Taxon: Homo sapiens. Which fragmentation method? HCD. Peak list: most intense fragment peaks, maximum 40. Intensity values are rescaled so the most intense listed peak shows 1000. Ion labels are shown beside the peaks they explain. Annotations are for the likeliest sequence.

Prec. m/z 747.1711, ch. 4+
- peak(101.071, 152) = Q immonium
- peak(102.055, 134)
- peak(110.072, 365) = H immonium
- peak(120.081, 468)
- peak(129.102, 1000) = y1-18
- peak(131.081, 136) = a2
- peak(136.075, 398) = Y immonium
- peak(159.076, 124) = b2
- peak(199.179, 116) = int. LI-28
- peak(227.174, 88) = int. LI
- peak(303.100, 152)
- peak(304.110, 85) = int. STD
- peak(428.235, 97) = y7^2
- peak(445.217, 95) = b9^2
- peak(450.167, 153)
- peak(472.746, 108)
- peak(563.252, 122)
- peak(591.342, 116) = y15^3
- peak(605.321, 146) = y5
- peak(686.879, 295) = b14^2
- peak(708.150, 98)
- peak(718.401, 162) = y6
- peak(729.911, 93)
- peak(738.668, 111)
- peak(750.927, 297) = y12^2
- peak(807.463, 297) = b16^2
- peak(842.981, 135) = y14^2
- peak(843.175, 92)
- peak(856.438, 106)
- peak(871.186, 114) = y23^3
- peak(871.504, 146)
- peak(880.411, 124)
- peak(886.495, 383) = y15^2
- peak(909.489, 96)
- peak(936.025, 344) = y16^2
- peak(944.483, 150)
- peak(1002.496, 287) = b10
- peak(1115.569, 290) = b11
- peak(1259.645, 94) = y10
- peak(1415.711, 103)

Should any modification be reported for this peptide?
Modifications to report: none.

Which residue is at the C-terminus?
Lysine [K].

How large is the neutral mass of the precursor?
Take the m/z, subtract 1.00728, multiply what remains by 4, and you get 2984.655 Da.

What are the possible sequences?
ASTDSLAKDLIVSALKLIQYHLTQQTK [99%]